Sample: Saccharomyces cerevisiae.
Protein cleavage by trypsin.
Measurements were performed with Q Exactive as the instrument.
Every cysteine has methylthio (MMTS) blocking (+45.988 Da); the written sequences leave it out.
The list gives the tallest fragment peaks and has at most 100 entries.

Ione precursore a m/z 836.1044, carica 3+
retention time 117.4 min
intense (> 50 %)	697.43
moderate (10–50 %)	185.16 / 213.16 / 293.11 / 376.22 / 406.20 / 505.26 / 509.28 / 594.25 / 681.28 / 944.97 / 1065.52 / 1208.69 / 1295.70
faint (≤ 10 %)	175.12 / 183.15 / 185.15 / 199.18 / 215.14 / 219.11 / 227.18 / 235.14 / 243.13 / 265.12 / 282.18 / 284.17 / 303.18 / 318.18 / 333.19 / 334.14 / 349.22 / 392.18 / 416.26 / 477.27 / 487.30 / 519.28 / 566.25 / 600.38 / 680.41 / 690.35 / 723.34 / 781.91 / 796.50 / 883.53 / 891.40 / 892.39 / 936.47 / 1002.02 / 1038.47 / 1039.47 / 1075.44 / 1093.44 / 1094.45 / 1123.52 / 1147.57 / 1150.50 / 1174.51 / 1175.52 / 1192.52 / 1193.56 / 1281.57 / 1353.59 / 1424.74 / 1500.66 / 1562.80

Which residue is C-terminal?
Arginine, symbol R.

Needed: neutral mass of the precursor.
Using (m/z − 1.00728) × 3, the mass is 2505.291 Da.

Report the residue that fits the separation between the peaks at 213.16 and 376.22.
The distance between the peaks is 163.06, which fits the residue mass of tyrosine (Y), 163.06.

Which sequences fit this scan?
LVYEIPTEHESPNNSVPLALQR 99%

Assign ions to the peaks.
697.43 = y6; 185.16 = a2; 293.11 = int YE; 944.97 = y17^2+; 505.26 = b4; 213.16 = b2; 1295.70 = y12; 406.20 = int YEI; 681.28 = int PTEHES; 376.22 = b3; 594.25 = int PTEHE; 175.12 = y1; 392.18 = int VYE; 265.12 = int YE-28; 936.47 = y17-17^2+; 303.18 = y2; 487.30 = y4; 796.50 = y7; 1424.74 = y13; 1147.57 = y20^2+; 883.53 = y8; 349.22 = y6^2+; 416.26 = y3; 477.27 = a4; 600.38 = y5; 215.14 = int EI-28; 680.41 = y6-17; 282.18 = int PLA; 243.13 = int EI

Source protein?
Ubiquitin carboxyl-terminal hydrolase 15 (UBP15, P50101), residues 232 to 253.

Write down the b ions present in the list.
b2, b3 and b4.